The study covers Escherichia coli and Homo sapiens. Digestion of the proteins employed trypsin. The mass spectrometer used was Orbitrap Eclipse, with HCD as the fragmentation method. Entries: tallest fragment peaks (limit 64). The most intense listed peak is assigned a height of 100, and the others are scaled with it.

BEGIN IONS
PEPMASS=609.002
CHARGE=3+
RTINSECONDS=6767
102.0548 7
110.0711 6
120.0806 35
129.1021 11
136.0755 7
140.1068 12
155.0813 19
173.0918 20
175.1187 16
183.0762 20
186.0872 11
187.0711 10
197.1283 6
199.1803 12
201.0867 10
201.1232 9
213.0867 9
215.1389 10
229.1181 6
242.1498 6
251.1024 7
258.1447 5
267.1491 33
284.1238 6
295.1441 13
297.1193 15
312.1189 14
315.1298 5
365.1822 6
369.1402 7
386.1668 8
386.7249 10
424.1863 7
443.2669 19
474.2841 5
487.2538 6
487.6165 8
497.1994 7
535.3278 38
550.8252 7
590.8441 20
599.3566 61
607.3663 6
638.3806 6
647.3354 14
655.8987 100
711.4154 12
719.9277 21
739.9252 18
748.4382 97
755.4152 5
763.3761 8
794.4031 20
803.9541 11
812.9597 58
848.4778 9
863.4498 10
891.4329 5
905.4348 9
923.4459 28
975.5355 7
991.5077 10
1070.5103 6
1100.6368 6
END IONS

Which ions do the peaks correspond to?
175.1187 → y1 +R
386.7249 → y6²⁺
443.2669 → y7²⁺ +L
535.3278 → y8²⁺ +K[Propionyl]
599.3566 → y9²⁺ +Q
655.8987 → y10²⁺ +L
719.9277 → y11²⁺ +Q
748.4382 → y12²⁺ +G
812.9597 → y13²⁺ +E
848.4778 → y14²⁺ +A
201.0867 → b2 +EA
755.4152 → y6-NH3
590.8441 → y9-NH3²⁺
711.4154 → y11-NH3²⁺
739.9252 → y12-NH3²⁺
803.9541 → y13-H2O²⁺
183.0762 → b2-H2O
312.1189 → b3-H2O
369.1402 → b4-H2O
497.1994 → b5-H2O
923.4459 → b8-NH3
102.0548 → a1
173.0918 → a2
186.0872 → int. GQ
187.0711 → int. EG
242.1498 → int. QL
297.1193 → int. EGQ-H2O
315.1298 → int. EGQ
386.1668 → int. AEGQ

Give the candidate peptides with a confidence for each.
EAEGQLQK[Propionyl]LQEALRR (prob. 90%)

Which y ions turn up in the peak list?
y1, y6, y7, y8, y9, y10, y11, y12, y13 and y14.

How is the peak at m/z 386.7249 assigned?
The signal at m/z 386.7249 is annotated y6²⁺: the last 6 residues (QEALRR), charge 2+.

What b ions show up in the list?
b2.

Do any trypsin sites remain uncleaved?
The sequence shows 1: after R14.